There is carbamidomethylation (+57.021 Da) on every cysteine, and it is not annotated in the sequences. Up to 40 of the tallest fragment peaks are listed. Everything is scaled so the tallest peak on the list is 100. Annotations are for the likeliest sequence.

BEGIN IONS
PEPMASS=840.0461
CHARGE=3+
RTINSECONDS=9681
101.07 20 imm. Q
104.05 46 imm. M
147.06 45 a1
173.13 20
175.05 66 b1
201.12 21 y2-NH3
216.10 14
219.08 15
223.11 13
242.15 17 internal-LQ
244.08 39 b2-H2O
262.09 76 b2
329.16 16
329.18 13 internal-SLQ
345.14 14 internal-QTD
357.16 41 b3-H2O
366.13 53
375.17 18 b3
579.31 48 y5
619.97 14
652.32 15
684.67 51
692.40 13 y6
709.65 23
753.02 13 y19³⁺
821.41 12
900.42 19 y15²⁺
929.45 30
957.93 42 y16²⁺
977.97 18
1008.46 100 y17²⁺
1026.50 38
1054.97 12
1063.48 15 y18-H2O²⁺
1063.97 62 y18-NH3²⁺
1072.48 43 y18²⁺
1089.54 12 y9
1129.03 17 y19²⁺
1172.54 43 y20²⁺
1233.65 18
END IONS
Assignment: [+43.0058]-MSLQTDEDEHSIEMHLPYTAK
Confidence: 0.90
Modifications: carbamylation on the N-terminus
Monoisotopic mass: 2517.1152 Da
Precursor error: +0.5 ppm
Explained intensity: 70%
Protein: Protein MEMO1 (MEMO1, Q9Y316)
Location: 122-142
Species: Homo sapiens
Observed mass: 2517.116 Da
Order not fixed by the main ion series: E7-I12, E13-H15, P17-K21

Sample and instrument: The specimen is from Homo sapiens. Conditions of this sample: material: cells; strain: 143B.TK- and its rho0 derivative (mixed); method: SILAC labelling, Q Exactive; silac mix: rho0 cells versus parental 143B.TK- cells. The digesting enzyme was trypsin. Fragmented by HCD.